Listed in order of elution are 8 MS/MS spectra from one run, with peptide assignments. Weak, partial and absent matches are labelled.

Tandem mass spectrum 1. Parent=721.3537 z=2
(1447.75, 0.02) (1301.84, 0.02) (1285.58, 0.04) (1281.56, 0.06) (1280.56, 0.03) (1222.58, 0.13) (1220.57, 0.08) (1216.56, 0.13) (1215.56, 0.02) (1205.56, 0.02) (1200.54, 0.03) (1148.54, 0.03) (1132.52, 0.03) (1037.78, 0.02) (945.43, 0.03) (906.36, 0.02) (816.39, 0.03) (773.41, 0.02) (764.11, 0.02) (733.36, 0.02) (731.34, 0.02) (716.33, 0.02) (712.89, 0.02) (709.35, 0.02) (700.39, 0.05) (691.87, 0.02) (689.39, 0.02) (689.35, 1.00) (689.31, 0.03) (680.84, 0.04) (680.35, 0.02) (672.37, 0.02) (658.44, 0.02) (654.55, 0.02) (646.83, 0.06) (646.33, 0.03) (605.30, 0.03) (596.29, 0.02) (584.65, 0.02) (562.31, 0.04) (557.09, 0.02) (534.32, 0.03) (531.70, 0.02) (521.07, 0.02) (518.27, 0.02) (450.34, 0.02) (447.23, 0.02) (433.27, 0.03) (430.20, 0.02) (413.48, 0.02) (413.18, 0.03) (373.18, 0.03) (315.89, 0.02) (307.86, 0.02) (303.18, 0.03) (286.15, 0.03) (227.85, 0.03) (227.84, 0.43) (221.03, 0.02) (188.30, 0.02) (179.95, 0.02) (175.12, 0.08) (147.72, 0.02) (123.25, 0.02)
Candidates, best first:
1. [TMTpro]-QEM[Oxidation]QSAGSQR - 90%
Share of listed intensity explained: 46%; Bonds covered: 8 of 9; Species: Homo sapiens; Order not fixed by the main ion series: G7-S8
Peak labels:
  689.35 parent-64(2+)
  175.12 y(1)
  562.31 b(2)
  945.43 y(9)-64
  433.27 b(1)
  286.15 y(2)-17
  605.30 y(6)
  373.18 y(3)-17
  303.18 y(2)
  534.32 a(2)
  816.39 y(8)-64
  773.41 b(4)-64
  518.27 y(5)
  733.36 y(7)
  430.20 y(4)-17
  447.23 y(4)
  709.35 b(3)
  716.33 y(7)-17

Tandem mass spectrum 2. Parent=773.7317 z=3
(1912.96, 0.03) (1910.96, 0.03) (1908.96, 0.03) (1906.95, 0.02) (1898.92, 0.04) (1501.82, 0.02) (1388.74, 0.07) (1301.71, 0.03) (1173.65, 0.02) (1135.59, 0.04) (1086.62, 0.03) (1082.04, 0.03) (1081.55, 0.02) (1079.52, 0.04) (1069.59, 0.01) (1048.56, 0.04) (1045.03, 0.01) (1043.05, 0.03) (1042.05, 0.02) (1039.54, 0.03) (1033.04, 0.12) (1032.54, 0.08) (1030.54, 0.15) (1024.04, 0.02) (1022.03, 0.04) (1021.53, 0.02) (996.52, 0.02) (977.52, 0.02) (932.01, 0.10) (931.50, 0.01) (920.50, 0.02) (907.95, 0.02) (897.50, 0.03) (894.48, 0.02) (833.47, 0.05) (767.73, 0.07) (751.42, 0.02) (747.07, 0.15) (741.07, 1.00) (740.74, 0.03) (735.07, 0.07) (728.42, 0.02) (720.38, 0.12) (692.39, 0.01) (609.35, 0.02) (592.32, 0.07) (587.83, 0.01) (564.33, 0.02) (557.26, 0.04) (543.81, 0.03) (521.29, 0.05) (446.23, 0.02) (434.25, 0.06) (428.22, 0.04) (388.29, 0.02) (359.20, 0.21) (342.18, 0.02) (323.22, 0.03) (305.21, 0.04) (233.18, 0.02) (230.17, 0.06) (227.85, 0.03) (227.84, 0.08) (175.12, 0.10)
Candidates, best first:
1. [TMTpro]-ESAQLSGASPK[TMTpro]ES[Phospho]PSR - 99%
Share of listed intensity explained: 68%; Bonds covered: 12 of 15; Species: Homo sapiens; Order not fixed by the main ion series: P10-E12, P14-S15
Peak labels:
  741.07 parent-98(3+)
  359.20 y(3)
  1030.54 b(8)-18
  720.38 b(4)
  932.01 b(13)-98(2+)
  175.12 y(1)
  767.73 parent-18(3+)
  592.32 b(3)
  1388.74 y(11)-98
  434.25 b(1)
  521.29 b(2)
  833.47 b(5)
  305.21 tag ion
  428.22 y(4)-98
  1048.56 b(8)
  1135.59 b(9)
  557.26 y(5)-98
  543.81 y(7)-98(2+)
  897.50 b(12)(2+)
  1086.62 y(7)-98
  1301.71 y(10)-98
  1501.82 y(12)-98
  920.50 b(6)
  894.48 y(15)-98(2+)
  1173.65 y(8)-98
  1024.04 b(15)-98(2+)
  564.33 a(3)
  342.18 y(3)-17
  751.42 y(12)-98(2+)
  977.52 b(7)
  692.39 a(4)

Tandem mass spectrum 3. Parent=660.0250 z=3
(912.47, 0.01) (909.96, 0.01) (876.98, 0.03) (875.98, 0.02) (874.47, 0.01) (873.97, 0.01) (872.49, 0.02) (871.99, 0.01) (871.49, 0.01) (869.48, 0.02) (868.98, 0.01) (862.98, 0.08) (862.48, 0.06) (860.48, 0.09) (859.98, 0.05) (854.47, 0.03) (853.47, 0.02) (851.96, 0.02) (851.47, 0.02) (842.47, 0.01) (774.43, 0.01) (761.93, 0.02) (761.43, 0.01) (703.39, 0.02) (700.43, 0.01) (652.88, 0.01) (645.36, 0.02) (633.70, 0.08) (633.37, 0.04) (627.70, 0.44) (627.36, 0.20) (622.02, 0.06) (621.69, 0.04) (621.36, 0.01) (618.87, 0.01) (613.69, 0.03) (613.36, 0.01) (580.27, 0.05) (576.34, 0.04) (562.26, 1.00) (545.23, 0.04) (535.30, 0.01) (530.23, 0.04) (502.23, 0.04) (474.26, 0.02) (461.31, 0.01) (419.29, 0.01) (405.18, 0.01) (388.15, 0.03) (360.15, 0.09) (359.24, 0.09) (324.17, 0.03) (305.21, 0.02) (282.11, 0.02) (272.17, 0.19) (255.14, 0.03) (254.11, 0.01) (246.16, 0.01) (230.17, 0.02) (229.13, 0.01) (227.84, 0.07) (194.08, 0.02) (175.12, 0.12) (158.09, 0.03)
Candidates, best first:
1. [TMTpro]-RDS[Phospho]ISK[TMTpro]EDLAR - 60%
2. [TMTpro]-RDSIS[Phospho]K[TMTpro]EDLAR - 40%
The fragments leave the site open.
Species: Homo sapiens
Peak labels (top candidate):
  627.70 parent-98(3+) isotope
  627.36 parent-98(3+)
  175.12 y(1)
  359.24 y(3)
  576.34 b(2)
  158.09 y(1)-17
  474.26 y(4)
  761.93 b(8)-98(2+) isotope
  305.21 tag ion
  645.36 b(3)-98
  652.88 y(9)-98(2+)
  761.43 b(8)-98(2+)
  461.31 b(1)
  229.13 y(2)-17
  246.16 y(2)

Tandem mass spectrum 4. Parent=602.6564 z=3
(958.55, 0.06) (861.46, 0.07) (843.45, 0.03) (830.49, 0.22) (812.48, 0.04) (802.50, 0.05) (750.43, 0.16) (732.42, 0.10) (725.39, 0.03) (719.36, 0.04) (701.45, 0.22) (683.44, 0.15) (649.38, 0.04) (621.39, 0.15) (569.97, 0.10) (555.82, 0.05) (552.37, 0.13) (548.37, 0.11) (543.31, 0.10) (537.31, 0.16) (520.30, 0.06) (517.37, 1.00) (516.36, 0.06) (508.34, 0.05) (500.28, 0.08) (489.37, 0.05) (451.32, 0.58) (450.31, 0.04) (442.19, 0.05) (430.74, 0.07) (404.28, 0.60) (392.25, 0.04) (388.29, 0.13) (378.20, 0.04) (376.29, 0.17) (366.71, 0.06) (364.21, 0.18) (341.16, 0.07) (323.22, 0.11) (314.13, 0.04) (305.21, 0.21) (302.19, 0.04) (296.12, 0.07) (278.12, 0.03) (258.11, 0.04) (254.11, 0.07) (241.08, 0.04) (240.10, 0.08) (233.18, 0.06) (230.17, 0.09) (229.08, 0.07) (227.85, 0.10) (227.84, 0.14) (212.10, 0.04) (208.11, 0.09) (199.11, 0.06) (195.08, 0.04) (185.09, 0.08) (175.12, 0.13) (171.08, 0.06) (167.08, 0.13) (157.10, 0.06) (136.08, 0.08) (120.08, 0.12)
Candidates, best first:
1. [TMTpro]-VLPSEQES[Phospho]TK[TMTpro] - 98%
Share of listed intensity explained: 59%; Bonds covered: 8 of 9; Species: Homo sapiens; Order not fixed by the main ion series: P3-S4
Peak labels:
  517.37 b(2)
  404.28 b(1)
  451.32 y(1)
  830.49 b(5)
  701.45 b(4)
  305.21 tag ion
  376.29 a(1)
  750.43 y(4)-98
  683.44 b(4)-18
  621.39 y(3)-98
  167.08 internal-PS-18
  552.37 y(2)
  185.09 internal-PS
  240.10 internal-EQ-18
  296.12 internal-PSE-18
  958.55 b(6)
  157.10 internal-PS-28
  802.50 a(5)
  489.37 a(2)
  442.19 internal-PSEQ
  258.11 internal-EQ
  719.36 y(3)
  812.48 b(5)-18
  314.13 internal-PSE

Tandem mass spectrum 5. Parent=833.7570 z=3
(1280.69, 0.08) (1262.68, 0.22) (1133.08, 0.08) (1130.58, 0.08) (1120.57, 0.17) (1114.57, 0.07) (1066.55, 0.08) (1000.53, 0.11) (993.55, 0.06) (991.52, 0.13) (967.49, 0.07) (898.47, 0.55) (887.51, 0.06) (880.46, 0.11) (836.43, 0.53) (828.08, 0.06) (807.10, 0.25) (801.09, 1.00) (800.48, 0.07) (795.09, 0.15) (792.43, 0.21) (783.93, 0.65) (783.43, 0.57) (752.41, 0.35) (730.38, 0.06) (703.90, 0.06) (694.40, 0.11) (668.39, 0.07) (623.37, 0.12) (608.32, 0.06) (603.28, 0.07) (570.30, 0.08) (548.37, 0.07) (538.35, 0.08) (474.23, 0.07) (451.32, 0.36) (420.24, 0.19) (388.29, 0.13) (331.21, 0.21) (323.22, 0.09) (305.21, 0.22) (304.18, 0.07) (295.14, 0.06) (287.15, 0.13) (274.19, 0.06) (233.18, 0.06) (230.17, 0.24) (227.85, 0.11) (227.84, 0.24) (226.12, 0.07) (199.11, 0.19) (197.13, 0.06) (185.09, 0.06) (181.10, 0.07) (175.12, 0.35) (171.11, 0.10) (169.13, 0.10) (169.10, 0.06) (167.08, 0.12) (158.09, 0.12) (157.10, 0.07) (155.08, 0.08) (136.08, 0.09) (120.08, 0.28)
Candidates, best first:
1. [TMTpro]-DTSLDFRPVVS[Phospho]PANGVEGVR - 99%
Share of listed intensity explained: 60%; Bonds covered: 9 of 19; Species: Homo sapiens; Order not fixed by the main ion series: T2-S3, L4-D5, F6-R7, P8-S11, P12-A13, N14-E17
Peak labels:
  801.09 parent-98(3+)
  783.93 y(15)-98(2+) isotope
  783.43 y(15)-98(2+)
  898.47 y(9)
  836.43 b(5)
  752.41 b(11)-98(2+)
  175.12 y(1)
  120.08 imm(F)
  305.21 tag ion
  1262.68 y(13)-98
  331.21 y(3)
  420.24 b(1)
  991.52 y(19)-98(2+)
  158.09 y(1)-17
  880.46 y(9)-18
  169.13 internal-PV-28
  570.30 b(7)(2+)
  1066.55 y(11)-98
  304.18 internal-FR
  157.10 internal-GV
  967.49 y(10)-98
  274.19 y(2)
  169.10 internal-PA
  730.38 y(7)
  828.08 parent-17(3+)
  608.32 b(3)
  197.13 internal-PV

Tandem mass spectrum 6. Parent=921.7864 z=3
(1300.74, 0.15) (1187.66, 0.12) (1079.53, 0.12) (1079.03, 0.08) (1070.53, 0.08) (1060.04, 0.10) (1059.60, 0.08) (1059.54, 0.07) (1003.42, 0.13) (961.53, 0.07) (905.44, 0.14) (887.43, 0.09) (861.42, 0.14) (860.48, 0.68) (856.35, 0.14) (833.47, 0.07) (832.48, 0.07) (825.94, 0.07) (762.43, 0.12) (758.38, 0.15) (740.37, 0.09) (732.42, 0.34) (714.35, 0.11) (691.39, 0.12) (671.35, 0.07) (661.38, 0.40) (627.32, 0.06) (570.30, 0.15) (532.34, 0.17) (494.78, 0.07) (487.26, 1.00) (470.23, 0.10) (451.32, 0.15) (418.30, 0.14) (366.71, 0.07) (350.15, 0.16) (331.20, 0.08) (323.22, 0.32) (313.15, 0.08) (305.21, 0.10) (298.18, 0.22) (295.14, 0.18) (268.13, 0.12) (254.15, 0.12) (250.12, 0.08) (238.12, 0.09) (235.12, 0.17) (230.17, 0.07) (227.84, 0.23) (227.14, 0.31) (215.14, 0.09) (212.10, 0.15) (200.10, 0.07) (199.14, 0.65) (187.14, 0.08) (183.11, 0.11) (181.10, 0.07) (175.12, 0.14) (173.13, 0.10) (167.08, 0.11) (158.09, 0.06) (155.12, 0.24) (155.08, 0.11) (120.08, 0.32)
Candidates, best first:
1. [TMTpro]-LNEAQPSTIATSM[Oxidation]RDSLIDS[Phospho]LT - 60%
Peak labels:
  860.48 b(5)
  661.38 b(3)
  732.42 b(4)
  532.34 b(2)
  418.30 b(1)
  1060.04 b(17)-17(2+)
  305.21 tag ion
  215.14 y(2)-18
  1059.54 b(17)-18(2+)
  832.48 a(5)

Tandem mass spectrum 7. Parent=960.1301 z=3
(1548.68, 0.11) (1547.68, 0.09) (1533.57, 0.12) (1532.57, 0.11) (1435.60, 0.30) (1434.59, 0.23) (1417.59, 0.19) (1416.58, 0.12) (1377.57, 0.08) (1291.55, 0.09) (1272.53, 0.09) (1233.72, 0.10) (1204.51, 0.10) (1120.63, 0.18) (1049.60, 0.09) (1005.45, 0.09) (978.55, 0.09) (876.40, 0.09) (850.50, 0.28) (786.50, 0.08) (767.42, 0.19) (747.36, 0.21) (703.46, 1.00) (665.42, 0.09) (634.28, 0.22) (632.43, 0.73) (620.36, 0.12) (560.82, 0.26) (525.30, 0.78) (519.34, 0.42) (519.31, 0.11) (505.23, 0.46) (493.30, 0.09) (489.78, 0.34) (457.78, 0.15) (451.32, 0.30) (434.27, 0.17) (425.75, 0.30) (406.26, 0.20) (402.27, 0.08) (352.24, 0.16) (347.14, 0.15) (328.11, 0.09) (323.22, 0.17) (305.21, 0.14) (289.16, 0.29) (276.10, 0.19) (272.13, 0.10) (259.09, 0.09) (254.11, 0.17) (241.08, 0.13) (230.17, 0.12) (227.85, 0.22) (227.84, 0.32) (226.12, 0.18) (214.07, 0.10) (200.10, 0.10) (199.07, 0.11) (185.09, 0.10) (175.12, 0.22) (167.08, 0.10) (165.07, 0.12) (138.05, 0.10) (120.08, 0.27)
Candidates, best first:
1. [TMTpro]-TLLAM[Oxidation]QAALLGSSS[Phospho]EEELESENR - 45%
2. [TMTpro]-TLLAM[Oxidation]QAALLGSS[Phospho]SEEELESENR - 35%
3. [TMTpro]-TLLAM[Oxidation]QAALLGS[Phospho]SSEEELESENR - 20%
The fragments leave the site open.
Species: Homo sapiens
Peak labels (top candidate):
  703.46 b(4)
  632.43 b(3)
  505.23 y(4)
  519.34 b(2)
  1435.60 y(13)-98 isotope
  289.16 y(2)
  850.50 b(5)
  1434.59 y(13)-98
  175.12 y(1)
  634.28 y(5)
  747.36 y(6)
  406.26 b(1)
  276.10 internal-M[Oxidation]Q
  1120.63 b(8)
  347.14 internal-AM[Oxidation]Q
  305.21 tag ion
  241.08 internal-EE-18
  1533.57 y(13) isotope
  1532.57 y(13)
  1548.68 y(14)-98 isotope
  200.10 internal-QA
  272.13 y(2)-17
  1233.72 b(9)
  876.40 y(7)
  1547.68 y(14)-98
  1049.60 b(7)
  259.09 internal-EE
  978.55 b(6)
  1005.45 y(8)
  786.50 b(5)-64
  1377.57 y(12)-98

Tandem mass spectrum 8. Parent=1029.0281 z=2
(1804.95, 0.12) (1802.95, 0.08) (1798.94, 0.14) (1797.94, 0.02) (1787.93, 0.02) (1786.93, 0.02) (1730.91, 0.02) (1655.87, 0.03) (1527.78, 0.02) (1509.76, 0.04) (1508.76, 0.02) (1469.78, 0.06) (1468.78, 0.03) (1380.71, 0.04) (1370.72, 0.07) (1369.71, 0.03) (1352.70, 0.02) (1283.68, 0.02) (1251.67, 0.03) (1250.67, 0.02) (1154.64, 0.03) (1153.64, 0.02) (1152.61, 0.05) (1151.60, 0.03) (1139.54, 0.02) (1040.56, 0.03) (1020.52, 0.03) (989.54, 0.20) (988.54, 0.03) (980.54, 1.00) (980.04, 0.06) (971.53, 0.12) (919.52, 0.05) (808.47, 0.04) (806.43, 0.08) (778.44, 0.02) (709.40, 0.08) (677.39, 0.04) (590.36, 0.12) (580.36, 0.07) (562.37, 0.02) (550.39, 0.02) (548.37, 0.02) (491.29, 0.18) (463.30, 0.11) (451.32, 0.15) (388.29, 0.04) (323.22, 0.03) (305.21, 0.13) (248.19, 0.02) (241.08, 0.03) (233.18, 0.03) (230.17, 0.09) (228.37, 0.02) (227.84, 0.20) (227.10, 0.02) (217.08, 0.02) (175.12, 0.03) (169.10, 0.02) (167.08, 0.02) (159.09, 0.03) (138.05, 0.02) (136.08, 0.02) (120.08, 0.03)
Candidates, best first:
1. [TMTpro]-WVSELS[Phospho]YVEEK[TMTpro] - 99%
Share of listed intensity explained: 37%; Bonds covered: 10 of 10; Species: Homo sapiens; Order not fixed by the main ion series: none
Peak labels:
  491.29 b(1)
  451.32 y(1)
  305.21 tag ion
  971.53 y(5)
  590.36 b(2)
  463.30 a(1)
  806.43 b(4)
  709.40 y(3)
  580.36 y(2)
  980.04 parent-98(2+)
  919.52 b(5)
  808.47 y(4)
  677.39 b(3)
  1468.78 y(10)-98
  1369.71 y(9)-98
  1040.56 y(6)-98
  1151.60 b(7)-98
  1020.52 parent-17(2+)
  988.54 b(6)-98
  1251.67 b(8)-98 isotope
  159.09 imm(W)
  1153.64 y(7)-98
  136.08 imm(Y)
  778.44 a(4)
  562.37 a(2)
  1250.67 b(8)-98
  1508.76 b(10)-98

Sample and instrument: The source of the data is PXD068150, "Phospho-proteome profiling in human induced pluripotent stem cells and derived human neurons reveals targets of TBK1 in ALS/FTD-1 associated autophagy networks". Organism(s): Homo sapiens. Proteolysis: trypsin. Fragmentation mode: HCD.